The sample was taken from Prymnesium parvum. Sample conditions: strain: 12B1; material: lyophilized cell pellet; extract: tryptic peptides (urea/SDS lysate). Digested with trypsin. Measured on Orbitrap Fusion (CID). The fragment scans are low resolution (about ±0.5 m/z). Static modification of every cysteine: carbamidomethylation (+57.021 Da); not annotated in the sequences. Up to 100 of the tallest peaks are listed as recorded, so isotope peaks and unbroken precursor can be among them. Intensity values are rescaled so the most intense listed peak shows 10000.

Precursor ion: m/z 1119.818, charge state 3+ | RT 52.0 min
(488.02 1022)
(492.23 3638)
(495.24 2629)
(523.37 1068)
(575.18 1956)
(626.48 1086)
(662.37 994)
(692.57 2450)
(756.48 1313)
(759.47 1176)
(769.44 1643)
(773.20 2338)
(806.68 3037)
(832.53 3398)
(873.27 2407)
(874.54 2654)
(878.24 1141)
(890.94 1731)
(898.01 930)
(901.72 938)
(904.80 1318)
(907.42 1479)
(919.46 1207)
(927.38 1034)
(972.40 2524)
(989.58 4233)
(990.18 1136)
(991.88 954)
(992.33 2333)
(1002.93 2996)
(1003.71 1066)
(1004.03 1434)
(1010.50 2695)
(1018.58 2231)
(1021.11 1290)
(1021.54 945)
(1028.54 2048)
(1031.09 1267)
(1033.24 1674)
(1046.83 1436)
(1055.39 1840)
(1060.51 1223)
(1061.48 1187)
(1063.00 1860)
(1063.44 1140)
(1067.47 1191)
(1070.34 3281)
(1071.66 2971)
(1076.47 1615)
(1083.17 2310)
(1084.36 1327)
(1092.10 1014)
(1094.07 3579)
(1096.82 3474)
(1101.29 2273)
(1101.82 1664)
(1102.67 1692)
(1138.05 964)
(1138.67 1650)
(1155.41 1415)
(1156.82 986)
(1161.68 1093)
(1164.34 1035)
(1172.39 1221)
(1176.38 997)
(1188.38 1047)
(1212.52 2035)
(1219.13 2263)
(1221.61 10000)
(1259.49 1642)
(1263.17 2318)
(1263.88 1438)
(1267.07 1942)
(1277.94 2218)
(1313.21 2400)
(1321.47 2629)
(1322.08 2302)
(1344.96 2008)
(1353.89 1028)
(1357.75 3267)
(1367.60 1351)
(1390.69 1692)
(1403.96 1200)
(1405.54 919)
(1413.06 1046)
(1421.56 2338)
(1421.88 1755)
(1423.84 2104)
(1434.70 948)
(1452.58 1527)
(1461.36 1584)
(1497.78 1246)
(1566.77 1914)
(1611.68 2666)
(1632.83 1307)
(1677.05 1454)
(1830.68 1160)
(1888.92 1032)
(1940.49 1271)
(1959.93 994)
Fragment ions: y5+ at 626.48, y9++ at 492.23, y24++ at 1221.61, y26++ +AE at 1321.47, y28++ +AE at 1421.56, b12+ at 1172.39, b16+ at 1632.83, b19+ +AGQ at 1888.92, b20+ +A at 1959.93, b24++ at 1188.38, y10-NH3+ at 1067.47, b28-H2O++ at 1357.75, y11+ or b12-NH3+ at 1155.41
Putative peptide: EADAEAEAEGKADDETAGQAENATGNGEPKEPR
Probability: 0.90
Mods: none; Chemical formula: C133H209N41O61; Theoretical neutral mass: 3356.4513 Da; Bonds covered: 9 of 32; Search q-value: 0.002; Protein match: CSD domain-containing protein (AB1Y20_000256, A0AB34K7L4); Residues: 96-128; Organism: Prymnesium parvum; Measured neutral mass: 3356.432 Da